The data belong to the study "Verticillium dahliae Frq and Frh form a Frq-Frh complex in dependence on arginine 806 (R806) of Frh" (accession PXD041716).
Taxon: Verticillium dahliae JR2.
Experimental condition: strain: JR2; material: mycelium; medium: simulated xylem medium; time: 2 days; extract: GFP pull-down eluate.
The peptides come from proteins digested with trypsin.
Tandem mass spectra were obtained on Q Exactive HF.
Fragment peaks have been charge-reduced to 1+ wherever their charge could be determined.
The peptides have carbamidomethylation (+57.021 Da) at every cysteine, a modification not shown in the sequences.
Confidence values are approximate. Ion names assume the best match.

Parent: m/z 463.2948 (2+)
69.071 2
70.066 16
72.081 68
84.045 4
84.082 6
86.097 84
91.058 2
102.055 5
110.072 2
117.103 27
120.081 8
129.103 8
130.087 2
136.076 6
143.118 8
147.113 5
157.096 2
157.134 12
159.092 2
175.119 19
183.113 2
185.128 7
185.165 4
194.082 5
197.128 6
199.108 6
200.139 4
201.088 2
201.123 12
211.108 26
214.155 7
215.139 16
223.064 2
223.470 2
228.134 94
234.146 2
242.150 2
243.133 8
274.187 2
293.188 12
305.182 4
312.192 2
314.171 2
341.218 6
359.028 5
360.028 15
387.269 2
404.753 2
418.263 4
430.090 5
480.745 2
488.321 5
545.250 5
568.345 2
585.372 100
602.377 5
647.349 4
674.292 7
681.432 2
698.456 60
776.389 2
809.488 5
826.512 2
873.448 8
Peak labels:
70.066 → imm(P)
72.081 → imm(V)
84.045 → imm(Q-NH3)
86.097 → imm(L/I)
175.119 → y1
197.128 → int TI-H2O
199.108 → int PT
200.139 → a2
211.108 → b2-NH3
214.155 → int QL-CO
215.139 → int TI
228.134 → b2
242.150 → int QL
274.187 → y2
293.188 → y5 2+
312.192 → int LPT
341.218 → b3
387.269 → y3
404.753 → y7-H2O 2+
488.321 → y4
568.345 → y5-NH3
585.372 → y5
681.432 → y6-NH3
698.456 → y6
809.488 → y7-NH3
826.512 → y7
Proposed peptide: VQLPTIVR, high
Chemical formula: C42H76N12O11 | Theoretical neutral mass: 924.5757 Da | Mass error: -0.7 ppm | Matched intensity: 73% | Bond coverage: 7 of 7 | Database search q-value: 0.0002 | Species: Verticillium dahliae | Measured neutral mass: 924.575 Da | Residues whose order the peaks leave open: none